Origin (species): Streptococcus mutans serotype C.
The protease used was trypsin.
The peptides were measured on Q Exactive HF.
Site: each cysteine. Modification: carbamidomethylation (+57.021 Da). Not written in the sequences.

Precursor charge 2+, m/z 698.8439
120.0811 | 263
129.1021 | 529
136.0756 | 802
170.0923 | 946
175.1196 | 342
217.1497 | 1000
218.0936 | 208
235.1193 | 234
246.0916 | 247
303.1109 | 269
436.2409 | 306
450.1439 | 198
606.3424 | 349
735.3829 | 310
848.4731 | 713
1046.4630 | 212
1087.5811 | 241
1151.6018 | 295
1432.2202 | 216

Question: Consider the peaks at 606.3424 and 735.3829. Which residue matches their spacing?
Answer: Observed difference: 129.0405. Matching residue: glutamate (E). Residue mass: 129.0426.

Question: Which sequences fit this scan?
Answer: NMGM[Oxidation]VIEGISTTK (near certain)

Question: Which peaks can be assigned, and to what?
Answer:
- 129.10: y1-H2O
- 218.09: a2
- 246.09: b2
- 303.11: b3
- 436.24: y4
- 450.14: b4
- 606.34: y6
- 735.38: y7
- 848.47: y8
- 1151.60: y11

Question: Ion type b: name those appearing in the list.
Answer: b2, b3 and b4.

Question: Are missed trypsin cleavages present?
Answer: No.

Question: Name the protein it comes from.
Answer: Glycerol-3-phosphate dehydrogenase [NAD(P)+] (gpsA, Q93D83), residues 278 to 290.